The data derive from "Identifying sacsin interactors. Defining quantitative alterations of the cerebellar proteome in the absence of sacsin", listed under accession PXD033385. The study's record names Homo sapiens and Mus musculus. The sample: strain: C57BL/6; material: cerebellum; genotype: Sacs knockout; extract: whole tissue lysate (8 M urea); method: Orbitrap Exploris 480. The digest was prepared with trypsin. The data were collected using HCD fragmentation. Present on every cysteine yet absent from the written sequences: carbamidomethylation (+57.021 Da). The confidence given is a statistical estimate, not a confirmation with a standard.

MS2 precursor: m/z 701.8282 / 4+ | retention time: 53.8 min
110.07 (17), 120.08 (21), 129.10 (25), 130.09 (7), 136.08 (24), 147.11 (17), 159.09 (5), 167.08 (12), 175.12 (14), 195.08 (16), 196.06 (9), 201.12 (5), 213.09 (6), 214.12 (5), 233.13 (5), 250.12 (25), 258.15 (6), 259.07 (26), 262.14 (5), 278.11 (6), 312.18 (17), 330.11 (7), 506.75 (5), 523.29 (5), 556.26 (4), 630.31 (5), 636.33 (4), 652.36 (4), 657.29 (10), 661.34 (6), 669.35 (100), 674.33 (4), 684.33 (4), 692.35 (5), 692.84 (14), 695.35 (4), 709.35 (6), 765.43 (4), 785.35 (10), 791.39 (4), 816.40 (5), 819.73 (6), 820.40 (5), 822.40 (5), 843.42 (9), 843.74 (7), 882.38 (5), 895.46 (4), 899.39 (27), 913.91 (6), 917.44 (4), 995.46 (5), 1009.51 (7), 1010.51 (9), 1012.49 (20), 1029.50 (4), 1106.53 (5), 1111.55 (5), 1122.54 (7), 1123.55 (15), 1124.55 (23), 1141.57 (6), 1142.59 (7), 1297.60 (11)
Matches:
#1 EM[+15.9949]ASGVNTRIDDLQM[+15.9949]VLNQTEDHR [90%]
Modified residues: oxidation on M2 and oxidation on M15
Precursor error: -1.0 ppm
Intensity explained: 28%
Bond coverage: 10 of 23
Measured neutral mass: 2803.284 Da
Interpreted peaks:
110.07 17 immonium H
120.08 21 ?
129.10 25 ?
130.09 7 ?
136.08 24 ?
147.11 17 ?
159.09 5 ?
167.08 12 ?
175.12 14 y1
195.08 16 ?
196.06 9 ?
201.12 5 ?
213.09 6 b2-CH4SO
214.12 5 ?
233.13 5 ?
250.12 25 ?
258.15 6 ?
259.07 26 b2-H2O
262.14 5 ?
278.11 6 ?
312.18 17 y2
330.11 7 b3-H2O
506.75 5 y8^2+
523.29 5 ?
556.26 4 y4
630.31 5 ?
636.33 4 ?
652.36 4 ?
657.29 10 y5
661.34 6 ?
669.35 100 ?
674.33 4 ?
684.33 4 ?
692.35 5 ?
692.84 14 ?
695.35 4 ?
709.35 6 ?
765.43 4 ?
785.35 10 y6
791.39 4 ?
816.40 5 ?
819.73 6 y21^3+
820.40 5 ?
822.40 5 ?
843.42 9 y22^3+
843.74 7 ?
882.38 5 y7-NH3
895.46 4 ?
899.39 27 y7
913.91 6 ?
917.44 4 ?
995.46 5 y8-NH3
1009.51 7 ?
1010.51 9 ?
1012.49 20 y8
1029.50 4 ?
1106.53 5 ?
1111.55 5 y9
1122.54 7 ?
1123.55 15 ?
1124.55 23 ?
1141.57 6 ?
1142.59 7 ?
1297.60 11 ?